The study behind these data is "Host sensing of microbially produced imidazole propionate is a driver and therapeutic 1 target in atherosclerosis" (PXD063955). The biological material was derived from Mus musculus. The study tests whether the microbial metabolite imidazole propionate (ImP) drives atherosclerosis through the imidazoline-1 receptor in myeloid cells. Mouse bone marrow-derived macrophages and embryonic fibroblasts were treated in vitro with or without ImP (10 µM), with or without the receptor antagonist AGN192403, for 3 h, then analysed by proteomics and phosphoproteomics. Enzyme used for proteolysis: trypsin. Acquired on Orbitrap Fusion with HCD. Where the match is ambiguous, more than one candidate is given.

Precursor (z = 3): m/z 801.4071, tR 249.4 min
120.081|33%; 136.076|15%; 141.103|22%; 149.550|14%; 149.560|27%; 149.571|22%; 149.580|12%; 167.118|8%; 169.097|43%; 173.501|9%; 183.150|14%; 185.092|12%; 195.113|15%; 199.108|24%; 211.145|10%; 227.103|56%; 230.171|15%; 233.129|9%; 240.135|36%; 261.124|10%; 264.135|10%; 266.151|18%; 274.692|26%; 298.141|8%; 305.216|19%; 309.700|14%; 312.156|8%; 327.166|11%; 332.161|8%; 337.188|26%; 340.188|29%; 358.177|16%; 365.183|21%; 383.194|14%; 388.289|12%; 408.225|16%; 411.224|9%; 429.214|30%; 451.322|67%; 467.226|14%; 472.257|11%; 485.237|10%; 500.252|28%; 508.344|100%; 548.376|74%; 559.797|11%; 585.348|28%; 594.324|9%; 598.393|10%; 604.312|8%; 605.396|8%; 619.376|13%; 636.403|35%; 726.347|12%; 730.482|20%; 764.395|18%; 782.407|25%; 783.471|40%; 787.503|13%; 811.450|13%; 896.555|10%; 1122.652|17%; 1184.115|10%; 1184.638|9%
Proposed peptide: LDTFC(cam)GSPPYAAPELFQGK(tmtpro)
Confidence: fairly high
Chemical formula: C104[13C]7H165N23[15N]2O32S | Calculated mass: 2401.1949 Da | Mass error: +1.9 ppm | Explained intensity: 41% | Bond coverage: 7 of 18 | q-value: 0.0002 | Measured neutral mass: 2401.199 Da | Stretches of unproven order: L1-S7, P8-A12, P13-E14
Peak labels: {"F immonium": 120.081, "Y immonium": 136.076, "AAP internal": 240.135, "APE internal": 298.141, "cleaved tag": 305.216, "b(3)-H2O": 312.156, "PYA internal": 332.161, "PEL internal": 340.188, "PPY internal": 358.177, "APEL internal": 411.224, "PPYA internal": 429.214, "y(1)": 451.322, "PPYAA internal": 500.252, "y(2)": 508.344, "y(3)-NH3": 619.376, "y(3)": 636.403, "y(4)": 783.471, "y(12) 2+": 811.450, "y(5)": 896.555, "y(7)": 1122.652}